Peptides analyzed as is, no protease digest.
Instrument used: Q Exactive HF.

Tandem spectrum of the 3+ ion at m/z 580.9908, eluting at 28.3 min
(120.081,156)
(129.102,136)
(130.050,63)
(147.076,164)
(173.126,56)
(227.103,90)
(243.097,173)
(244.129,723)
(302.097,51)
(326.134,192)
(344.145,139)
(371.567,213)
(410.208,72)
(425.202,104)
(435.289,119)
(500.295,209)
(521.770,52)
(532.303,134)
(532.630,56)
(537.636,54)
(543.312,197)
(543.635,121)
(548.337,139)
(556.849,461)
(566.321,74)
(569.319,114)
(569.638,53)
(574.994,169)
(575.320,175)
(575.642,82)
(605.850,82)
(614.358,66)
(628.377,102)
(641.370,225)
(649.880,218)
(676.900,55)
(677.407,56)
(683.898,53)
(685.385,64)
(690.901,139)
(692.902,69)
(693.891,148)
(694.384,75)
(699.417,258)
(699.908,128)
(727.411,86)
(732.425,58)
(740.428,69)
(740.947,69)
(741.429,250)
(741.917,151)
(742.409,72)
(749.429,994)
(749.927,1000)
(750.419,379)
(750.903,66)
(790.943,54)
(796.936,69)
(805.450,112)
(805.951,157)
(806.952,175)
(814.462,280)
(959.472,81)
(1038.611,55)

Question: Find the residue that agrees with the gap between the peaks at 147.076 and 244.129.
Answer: The gap equals 97.053 and corresponds to proline (P), which has a residue mass of 97.053.

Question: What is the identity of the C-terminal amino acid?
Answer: Q = glutamine.

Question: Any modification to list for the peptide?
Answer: Yes, it bears acetylation on the N-terminus.

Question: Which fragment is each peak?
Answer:
147.076: y1+
244.129: y2+
556.849: y9++
614.358: y10++
649.880: y11++
699.417: y12++
749.927: y13++
500.295: y13+++
814.462: y14++
543.312: y14+++
243.097: b2+
344.145: b3+
521.770: b9++
685.385: b12++
749.429: b13++
130.050: y1-NH3+
227.103: y2-NH3+
569.319: y5-NH3+
548.337: y9-NH3++
605.850: y10-NH3++
641.370: y11-NH3++
690.901: y12-NH3++
740.947: y13-H2O++
741.429: y13-NH3++
805.450: y14-H2O++
805.951: y14-NH3++
326.134: b3-H2O+
425.202: b4-H2O+
740.428: b13-H2O++
574.994: precursor-H2O+++
575.320: precursor-NH3+++

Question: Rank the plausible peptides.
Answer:
  (ac)-AETVADTRRLITKPQ (confidence 0.99)